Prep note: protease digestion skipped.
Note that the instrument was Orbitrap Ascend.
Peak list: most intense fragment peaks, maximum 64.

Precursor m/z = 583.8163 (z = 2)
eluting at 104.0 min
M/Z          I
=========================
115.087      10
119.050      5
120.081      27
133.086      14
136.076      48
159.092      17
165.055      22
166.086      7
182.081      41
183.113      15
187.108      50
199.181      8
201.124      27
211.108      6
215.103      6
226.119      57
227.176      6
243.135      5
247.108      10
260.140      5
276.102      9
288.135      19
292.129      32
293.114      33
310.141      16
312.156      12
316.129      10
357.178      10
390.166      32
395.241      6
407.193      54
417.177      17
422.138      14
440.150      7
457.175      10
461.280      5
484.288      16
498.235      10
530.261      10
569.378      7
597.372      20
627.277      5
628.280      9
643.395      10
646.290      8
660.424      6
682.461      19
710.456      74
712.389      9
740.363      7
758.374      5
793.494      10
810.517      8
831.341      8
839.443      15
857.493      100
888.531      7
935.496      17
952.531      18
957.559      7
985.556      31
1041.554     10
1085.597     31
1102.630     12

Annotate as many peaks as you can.
182.081 (y1 +Y), 310.141 (y2 +Q), 457.175 (y3 +M[+15.9949]), 839.443 (y6 +RLI), 952.531 (y7 +I), 215.103 (b2 +DV), 484.288 (b4 +IR), 597.372 (b5 +L), 710.456 (b6 +I), 857.493 (b7 +M[+15.9949]), 985.556 (b8 +Q), 292.129 (y2-H2O), 293.114 (y2-NH3), 440.150 (y3-NH3), 888.531 (y7-CH4SO), 935.496 (y7-NH3), 793.494 (b7-CH4SO), 187.108 (a2), 569.378 (a5), 682.461 (a6), 957.559 (a8), 199.181 (LI-CO internal), 227.176 (LI internal), 276.102 (M[+15.9949]Q internal), 136.076 (imm. Y)

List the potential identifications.
DVIRLIM[+15.9949]QY
Estimated probability: 99%
Other possibilities: nothing close